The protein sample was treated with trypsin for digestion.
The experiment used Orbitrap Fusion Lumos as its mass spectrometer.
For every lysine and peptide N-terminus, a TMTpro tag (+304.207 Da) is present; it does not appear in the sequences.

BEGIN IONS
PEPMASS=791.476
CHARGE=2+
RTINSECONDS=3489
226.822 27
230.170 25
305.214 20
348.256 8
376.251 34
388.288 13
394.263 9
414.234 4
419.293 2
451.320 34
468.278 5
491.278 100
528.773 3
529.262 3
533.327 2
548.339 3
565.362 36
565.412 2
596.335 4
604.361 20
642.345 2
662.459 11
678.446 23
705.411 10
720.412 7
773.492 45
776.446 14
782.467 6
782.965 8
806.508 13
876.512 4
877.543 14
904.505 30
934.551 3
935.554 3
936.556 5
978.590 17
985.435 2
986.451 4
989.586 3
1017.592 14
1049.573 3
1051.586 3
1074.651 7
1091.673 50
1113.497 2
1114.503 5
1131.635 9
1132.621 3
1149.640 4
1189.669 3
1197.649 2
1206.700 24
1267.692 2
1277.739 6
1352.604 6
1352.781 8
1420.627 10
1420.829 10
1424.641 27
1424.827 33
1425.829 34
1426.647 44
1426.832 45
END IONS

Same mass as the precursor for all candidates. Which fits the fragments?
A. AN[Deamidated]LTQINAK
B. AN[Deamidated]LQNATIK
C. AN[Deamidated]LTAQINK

Answer: C (AN[Deamidated]LTAQINK). Matched b and y ions: 10 for A, 8 for B and 16 for C.

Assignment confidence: 99%
Interpreted peaks: 451.320 = y1; 565.362 = y2; 678.446 = y3; 806.508 = y4; 877.543 = y5; 978.590 = y6; 1091.673 = y7; 1206.700 = y8; 376.251 = b1; 491.278 = b2; 604.361 = b3; 705.411 = b4; 776.446 = b5; 904.505 = b6; 1017.592 = b7; 1131.635 = b8; 548.339 = y2-NH3; 1074.651 = y7-NH3; 1189.669 = y8-NH3; 348.256 = a1; 876.512 = a6; 782.467 = prec-H2O^2; 782.965 = prec-NH3^2; 414.234 = internal-LTAQ; 305.214 = tag ion